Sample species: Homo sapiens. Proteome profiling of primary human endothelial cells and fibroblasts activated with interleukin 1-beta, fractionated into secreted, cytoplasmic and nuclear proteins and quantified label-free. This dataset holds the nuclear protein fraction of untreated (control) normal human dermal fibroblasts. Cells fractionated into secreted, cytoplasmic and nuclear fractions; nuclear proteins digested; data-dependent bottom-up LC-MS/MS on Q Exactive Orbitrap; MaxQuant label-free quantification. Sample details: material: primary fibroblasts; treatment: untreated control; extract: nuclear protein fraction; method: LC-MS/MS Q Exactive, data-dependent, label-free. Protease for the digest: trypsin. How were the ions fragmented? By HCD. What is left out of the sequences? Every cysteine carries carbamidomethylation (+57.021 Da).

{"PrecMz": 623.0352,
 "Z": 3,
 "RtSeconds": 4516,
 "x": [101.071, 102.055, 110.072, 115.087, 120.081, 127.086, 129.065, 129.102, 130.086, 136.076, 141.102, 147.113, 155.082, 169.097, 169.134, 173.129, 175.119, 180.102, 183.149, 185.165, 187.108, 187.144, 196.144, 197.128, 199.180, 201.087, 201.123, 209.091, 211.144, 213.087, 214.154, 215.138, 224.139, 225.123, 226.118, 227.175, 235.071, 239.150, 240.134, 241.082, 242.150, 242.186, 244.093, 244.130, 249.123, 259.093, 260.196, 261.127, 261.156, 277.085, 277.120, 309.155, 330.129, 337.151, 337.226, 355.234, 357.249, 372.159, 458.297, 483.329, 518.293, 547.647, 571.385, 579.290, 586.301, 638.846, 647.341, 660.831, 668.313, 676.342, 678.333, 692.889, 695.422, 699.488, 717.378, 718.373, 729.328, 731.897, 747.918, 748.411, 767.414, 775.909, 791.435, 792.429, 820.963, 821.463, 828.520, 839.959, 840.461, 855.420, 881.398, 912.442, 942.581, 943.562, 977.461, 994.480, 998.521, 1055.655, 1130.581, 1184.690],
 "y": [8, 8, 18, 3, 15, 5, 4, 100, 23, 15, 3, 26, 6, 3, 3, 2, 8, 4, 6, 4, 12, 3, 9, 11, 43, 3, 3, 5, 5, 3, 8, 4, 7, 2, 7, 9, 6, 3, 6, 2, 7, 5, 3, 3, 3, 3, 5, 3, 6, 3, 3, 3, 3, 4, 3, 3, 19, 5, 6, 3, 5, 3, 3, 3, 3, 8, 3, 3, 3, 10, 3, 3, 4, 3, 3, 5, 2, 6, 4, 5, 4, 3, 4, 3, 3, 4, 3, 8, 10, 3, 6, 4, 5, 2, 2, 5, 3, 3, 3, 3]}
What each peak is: y1 +K (147.113) | y2 +L (260.196) | y3 +P (357.249) | y4 +T (458.297) | y5 +L (571.385) | y7 +EK (828.520) | y9 +LN (1055.655) | y10 +E (1184.690) | y12 2+ +AE (692.889) | y14 2+ +KQ (820.963) | y14 3+ (547.647) | b2 +IL (227.175) | b4 +KQ (483.329) | y1-H2O (129.102) | y1-NH3 (130.086) | y2-H2O (242.186) | y13-H2O 2+ (747.918) | y13-NH3 2+ (748.411) | b3-H2O 2+ (169.134) | a2 (199.180) | int AEE (330.129) | Q immonium (101.071) | E immonium (102.055) | y14 2+ isotope (821.463)
ID: ILKQAEELNEKLTPLK
Assignment confidence: 0.99
Mods: none | Elemental formula: C84H147N21O26 | Calculated mass: 1866.0826 Da | Precursor error: +0.6 ppm | Backbone bonds with an ion: 10 of 15 | From protein: ATP-dependent DNA helicase Q1 (RECQL, P46063) | Residues: 499-514 | Organism: Homo sapiens | Precursor neutral mass: 1866.084 Da | Order taken from the database: K3-Q4, A5-E6, L8-N9, E10-K11